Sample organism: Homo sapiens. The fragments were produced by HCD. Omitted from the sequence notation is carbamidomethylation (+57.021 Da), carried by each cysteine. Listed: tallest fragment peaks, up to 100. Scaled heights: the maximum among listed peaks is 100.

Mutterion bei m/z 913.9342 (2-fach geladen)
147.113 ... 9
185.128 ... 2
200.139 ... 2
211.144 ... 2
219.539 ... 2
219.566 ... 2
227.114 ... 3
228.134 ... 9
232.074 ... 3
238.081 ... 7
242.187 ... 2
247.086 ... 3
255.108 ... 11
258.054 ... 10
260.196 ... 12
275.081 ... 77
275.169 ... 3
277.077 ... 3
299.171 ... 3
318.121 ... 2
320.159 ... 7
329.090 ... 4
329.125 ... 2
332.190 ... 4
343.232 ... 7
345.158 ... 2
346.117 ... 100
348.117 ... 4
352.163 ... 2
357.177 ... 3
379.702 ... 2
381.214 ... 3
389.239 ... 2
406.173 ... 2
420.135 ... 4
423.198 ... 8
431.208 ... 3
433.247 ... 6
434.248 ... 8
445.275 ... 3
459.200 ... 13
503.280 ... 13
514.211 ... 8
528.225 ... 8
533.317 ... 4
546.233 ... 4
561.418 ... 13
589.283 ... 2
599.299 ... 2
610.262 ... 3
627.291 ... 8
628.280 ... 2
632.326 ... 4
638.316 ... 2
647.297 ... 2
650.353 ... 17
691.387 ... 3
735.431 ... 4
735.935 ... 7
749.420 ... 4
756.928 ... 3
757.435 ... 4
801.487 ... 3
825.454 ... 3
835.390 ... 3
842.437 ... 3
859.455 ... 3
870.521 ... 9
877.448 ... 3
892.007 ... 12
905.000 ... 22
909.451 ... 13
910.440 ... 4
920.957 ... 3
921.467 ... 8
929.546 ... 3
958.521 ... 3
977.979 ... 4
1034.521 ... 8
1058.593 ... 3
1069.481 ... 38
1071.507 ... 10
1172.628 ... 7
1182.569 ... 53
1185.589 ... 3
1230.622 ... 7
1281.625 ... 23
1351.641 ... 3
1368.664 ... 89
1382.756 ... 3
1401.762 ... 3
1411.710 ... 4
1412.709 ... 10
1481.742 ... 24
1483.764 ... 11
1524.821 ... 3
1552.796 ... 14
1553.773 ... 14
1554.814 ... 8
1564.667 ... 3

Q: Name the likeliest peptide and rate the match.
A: NCAISVICCVFNELK
Estimated probability: 0.99

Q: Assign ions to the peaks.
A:
- b3, 346.117
- y11, 1368.664
- b2, 275.081
- y9, 1182.569
- y8, 1069.481
- y12, 1481.742
- y10, 1281.625
- y5, 650.353
- y13, 1552.796
- b4, 459.200
- y7, 909.451
- y4, 503.280
- y2, 260.196
- b2-17, 258.054
- y1, 147.113
- b5-18, 528.225
- b6-18, 627.291
- b3-17, 329.090
- y6, 749.420
- int(CCV), 420.135
- b5, 546.233
- int(NEL), 357.177
- y11-17, 1351.641
- a2, 247.086
- int(CA), 232.074
- a4, 431.208
- y2-18, 242.187
- b6-17, 628.280
- y3, 389.239
- a3, 318.121
- int(CAI), 345.158
- int(AI), 185.128

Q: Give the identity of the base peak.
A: Ion b3 is the peak at m/z 346.117: the first 3 residues (NCA), charge 1+.

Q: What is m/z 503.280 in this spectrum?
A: Ion: y4. m/z: 503.280. Corresponds to the last 4 residues (NELK), charge 1+.